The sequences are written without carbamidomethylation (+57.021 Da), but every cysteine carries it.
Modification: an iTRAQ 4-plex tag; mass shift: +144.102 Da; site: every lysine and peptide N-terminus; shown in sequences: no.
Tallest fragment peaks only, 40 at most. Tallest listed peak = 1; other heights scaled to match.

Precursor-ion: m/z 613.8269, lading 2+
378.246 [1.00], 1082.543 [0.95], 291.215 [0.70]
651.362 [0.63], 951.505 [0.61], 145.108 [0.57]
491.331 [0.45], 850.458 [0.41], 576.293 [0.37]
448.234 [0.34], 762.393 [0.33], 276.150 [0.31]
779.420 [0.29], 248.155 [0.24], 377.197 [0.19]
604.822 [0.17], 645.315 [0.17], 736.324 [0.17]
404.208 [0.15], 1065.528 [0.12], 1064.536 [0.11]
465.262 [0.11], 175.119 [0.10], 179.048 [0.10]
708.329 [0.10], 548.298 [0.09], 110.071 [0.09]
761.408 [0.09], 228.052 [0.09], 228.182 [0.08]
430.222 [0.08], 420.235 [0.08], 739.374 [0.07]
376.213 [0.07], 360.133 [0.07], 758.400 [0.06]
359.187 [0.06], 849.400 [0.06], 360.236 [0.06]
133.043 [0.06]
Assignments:
mz,ion
291.215,y1
378.246,y2
491.331,y3
651.362,y4
779.420,y5
850.458,y6
951.505,y7
276.150,b1
377.197,b2
448.234,b3
576.293,b4
736.324,b5
849.400,b6
360.236,y2-H2O
761.408,y5-H2O
762.393,y5-NH3
359.187,b2-H2O
430.222,b3-H2O
248.155,a1
420.235,a3
548.298,a4
708.329,a5
604.822,p-H2O²⁺
360.133,AQC internal
133.043,Imm-C(cam)
145.108,intact tag
Best candidate: MTAQCLSK
Assignment confidence: 0.99
Theoretical neutral mass: 1225.6402 Da
Matched intensity: 77%
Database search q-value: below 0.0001
Protein: Coiled-coil domain-containing protein 40 (Ccdc40, Q8BI79)
Protein positions: 618-625
Organism: Mus musculus
Observed mass: 1225.639 Da
Order not fixed by the main ion series: none

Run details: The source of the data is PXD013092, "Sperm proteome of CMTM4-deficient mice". Organism: Mus musculus. The sample: material: sperm; itraq mix: Cmtm4 knockout and wild type. Proteins were subjected to digestion with trypsin. Note that the instrument was Q Exactive.